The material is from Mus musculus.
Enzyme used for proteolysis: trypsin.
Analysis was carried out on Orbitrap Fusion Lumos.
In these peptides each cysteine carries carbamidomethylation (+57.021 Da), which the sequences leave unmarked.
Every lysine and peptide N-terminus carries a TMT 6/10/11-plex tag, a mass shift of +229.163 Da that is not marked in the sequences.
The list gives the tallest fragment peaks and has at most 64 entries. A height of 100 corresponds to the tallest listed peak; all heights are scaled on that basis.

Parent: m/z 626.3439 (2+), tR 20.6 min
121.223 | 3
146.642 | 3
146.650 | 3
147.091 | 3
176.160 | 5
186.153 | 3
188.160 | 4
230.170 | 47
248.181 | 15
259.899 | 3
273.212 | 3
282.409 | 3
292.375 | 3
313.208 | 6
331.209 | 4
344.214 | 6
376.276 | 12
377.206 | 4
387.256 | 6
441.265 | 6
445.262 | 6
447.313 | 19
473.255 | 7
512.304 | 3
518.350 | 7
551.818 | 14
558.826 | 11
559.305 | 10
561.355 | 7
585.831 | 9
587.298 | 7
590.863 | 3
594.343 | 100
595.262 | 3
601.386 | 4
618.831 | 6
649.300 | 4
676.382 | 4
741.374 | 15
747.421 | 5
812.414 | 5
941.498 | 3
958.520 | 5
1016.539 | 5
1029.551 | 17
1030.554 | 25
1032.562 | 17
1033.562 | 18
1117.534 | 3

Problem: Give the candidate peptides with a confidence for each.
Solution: NENM(ox)AAK (almost certain)

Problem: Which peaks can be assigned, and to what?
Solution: y1 at 376.276 | y2 at 447.313 | y3 at 518.350 | b1 at 344.214 | b2 at 473.255 | b3 at 587.298 | y4-CH4SO at 601.386 | b5-CH4SO at 741.374 | b6-CH4SO at 812.414 | a2 at 445.262 | a3 at 559.305 | precursor-CH4SO 2+ at 594.343 | intact tag at 230.170

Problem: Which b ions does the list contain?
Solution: b1, b2 and b3.